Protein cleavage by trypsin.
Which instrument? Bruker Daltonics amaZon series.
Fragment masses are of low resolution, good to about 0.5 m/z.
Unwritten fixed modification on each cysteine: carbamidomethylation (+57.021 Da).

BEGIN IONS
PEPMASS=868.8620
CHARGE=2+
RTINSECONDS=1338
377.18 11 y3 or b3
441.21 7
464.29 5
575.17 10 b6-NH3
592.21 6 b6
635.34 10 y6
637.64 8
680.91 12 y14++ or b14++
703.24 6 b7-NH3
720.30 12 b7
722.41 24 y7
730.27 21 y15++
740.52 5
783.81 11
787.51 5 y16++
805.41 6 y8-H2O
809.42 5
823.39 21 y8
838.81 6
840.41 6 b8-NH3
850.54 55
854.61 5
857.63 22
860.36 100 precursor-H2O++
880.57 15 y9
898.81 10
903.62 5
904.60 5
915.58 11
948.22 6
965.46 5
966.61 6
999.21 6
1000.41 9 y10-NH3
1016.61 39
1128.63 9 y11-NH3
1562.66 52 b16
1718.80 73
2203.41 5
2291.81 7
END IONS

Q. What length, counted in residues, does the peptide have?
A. 17 amino acid residues.

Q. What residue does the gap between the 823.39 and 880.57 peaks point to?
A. Gap: 57.18 | Match: glycine (G) | Residue mass: 57.02

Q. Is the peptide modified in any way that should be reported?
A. None.

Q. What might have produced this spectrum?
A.
* YNVSGAQHGTSGNSSDR, 0.99